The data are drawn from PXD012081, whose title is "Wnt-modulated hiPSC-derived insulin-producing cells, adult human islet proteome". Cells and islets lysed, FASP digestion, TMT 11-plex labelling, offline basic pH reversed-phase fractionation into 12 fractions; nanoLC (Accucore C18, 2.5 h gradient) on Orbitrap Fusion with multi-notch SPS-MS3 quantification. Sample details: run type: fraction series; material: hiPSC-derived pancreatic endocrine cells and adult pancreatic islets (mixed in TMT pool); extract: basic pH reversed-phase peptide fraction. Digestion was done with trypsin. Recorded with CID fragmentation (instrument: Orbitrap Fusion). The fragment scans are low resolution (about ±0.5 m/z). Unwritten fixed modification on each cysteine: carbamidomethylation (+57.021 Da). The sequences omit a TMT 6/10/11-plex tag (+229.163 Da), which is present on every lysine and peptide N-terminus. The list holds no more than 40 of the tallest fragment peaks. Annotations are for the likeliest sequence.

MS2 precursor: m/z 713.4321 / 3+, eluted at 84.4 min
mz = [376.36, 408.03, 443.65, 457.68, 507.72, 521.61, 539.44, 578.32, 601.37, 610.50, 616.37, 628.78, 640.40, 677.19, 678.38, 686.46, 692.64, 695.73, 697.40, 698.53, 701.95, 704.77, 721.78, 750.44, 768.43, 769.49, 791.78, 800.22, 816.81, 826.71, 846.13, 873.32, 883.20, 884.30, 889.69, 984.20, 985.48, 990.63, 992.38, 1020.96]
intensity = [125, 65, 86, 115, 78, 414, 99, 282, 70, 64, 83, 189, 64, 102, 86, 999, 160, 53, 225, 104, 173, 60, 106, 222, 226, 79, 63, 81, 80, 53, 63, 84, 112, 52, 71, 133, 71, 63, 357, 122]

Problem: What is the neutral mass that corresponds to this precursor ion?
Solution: 2137.274 Da. Working: subtract the proton mass 1.00728 from the m/z, then multiply by 3.

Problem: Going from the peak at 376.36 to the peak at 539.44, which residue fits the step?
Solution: Peak-to-peak difference 163.08; matches tyrosine (Y), residue mass 163.06.

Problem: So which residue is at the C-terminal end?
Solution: The residue is lysine (K).

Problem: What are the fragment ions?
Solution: 376.36 is y1; 408.03 is b3++; 521.61 is b5++; 539.44 is y2; 578.32 is b6++; 628.78 is b7++; 640.40 is y3; 677.19 is b8-H2O++; 697.40 is y4; 698.53 is y4 M+1; 721.78 is b9++; 750.44 is y5-H2O or b10++; 768.43 is y5; 769.49 is y5 M+1; 889.69 is y12-H2O++

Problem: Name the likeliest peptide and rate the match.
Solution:
1. LKNVQLTDAGTYK: confident, 99%

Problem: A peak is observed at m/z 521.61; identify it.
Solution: At m/z 521.61 the ion is b5++, which denotes the first 5 residues (LKNVQ), charge 2+.

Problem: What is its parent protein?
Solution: V-set domain-containing T-cell activation inhibitor 1 (VTCN1, Q7Z7D3), residues 117 to 129.

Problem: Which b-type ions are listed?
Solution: b3, b5, b6, b7 and b9.

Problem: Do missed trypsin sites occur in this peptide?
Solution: Yes; the enzyme missed 1, after K2.